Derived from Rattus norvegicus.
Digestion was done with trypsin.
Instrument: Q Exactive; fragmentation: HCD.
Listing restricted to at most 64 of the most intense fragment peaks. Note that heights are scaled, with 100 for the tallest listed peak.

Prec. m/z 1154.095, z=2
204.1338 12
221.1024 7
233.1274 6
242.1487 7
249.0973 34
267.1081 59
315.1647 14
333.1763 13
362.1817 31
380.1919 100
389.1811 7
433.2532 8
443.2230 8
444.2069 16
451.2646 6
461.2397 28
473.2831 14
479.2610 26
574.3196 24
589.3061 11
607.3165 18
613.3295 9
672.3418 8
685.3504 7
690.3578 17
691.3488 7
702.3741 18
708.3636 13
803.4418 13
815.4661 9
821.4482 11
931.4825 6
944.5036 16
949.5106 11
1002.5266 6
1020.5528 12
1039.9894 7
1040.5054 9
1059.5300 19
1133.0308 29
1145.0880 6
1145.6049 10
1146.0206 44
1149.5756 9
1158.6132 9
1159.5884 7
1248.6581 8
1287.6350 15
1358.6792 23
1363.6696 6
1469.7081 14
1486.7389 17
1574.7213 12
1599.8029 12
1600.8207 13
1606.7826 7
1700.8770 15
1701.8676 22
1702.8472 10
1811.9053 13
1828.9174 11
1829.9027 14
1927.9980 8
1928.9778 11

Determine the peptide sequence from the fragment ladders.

Precursor m/z 1154.095 at 2+ works out to 2306.175 Da neutral mass.

Stepping through the y ions from the C-terminus, beginning from water plus a proton (19.018):
y2 204.1338: +185.1160 = a gap that could be G + K
y3 333.1763: +129.0425 = E
y4 461.2397: +128.0634 = Q
y5 574.3196: +113.0799 = L/I
y6 702.3741: +128.0545 = Q
y7 815.4661: +113.0920 = L/I
y8 944.5036: +129.0375 = E
y9 1059.5300: +115.0264 = D
y10 1158.6132: +99.0832 = V
y12 1358.6792: +200.0660 = a gap that could be A + E, or C + P
y13 1486.7389: +128.0597 = Q
y15 1700.8770: +214.1381 = a gap that could be L/I + T
y16 1828.9174: +128.0404 = Q
y17 1927.9980: +99.0806 = V
Gap from the last y ion to MH+: 379.18 = a gap, left open

Stepping through the b ions from the N-terminus, beginning from a proton (1.007):
b2 267.1081: +266.1008 = a gap that could be E + H
b3 380.1919: +113.0838 = L/I
b4 479.2610: +99.0691 = V
b5 607.3165: +128.0555 = Q
b6 708.3636: +101.0471 = T
b7 821.4482: +113.0846 = L/I
b8 949.5106: +128.0624 = Q
b9 1020.5528: +71.0422 = A
b10 1149.5756: +129.0228 = E
b11 1248.6581: +99.0825 = V
b12 1363.6696: +115.0115 = D

Partial sequence: (266.1008 Da)LVQTLQAEVDELQLQE(185.1160 Da). Leu and Ile weigh the same, so both are written L.

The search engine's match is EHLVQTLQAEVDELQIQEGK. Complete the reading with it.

266.1008 Da is EH, whose residues add up to 266.102.
185.1160 Da is GK, whose residues add up to 185.116.
Peptide mass: 2306.175 Da (calculated).

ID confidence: very high, 99%
Assigned peaks: y2 204.1338 | internal LQ 242.1487 | b2-H2O 249.0973 | b2 267.1081 | y3-H2O 315.1647 | y3 333.1763 | b3-H2O 362.1817 | b3 380.1919 | y4-H2O 443.2230 | y4-NH3 444.2069 | a4 451.2646 | y4 461.2397 | b4 479.2610 | y5 574.3196 | b5-H2O 589.3061 | b5 607.3165 | y6-NH3 685.3504 | b6-H2O 690.3578 | b6-NH3 691.3488 | y6 702.3741 | b6 708.3636 | b7-H2O 803.4418 | y7 815.4661 | b7 821.4482 | b8-H2O 931.4825 | y8 944.5036 | b8 949.5106 | b9-H2O 1002.5266 | b9 1020.5528 | y9 1059.5300 | prec-H2O++ 1145.0880 | b10 1149.5756 | y10 1158.6132 | b11 1248.6581 | y11 1287.6350 | y12 1358.6792 | b12 1363.6696 | y13-NH3 1469.7081 | y13 1486.7389 | y14 1599.8029 | y15 1700.8770 | y15 iso1 1701.8676 | y16-NH3 1811.9053 | y16 1828.9174 | b16-NH3 1829.9027 | y17 1927.9980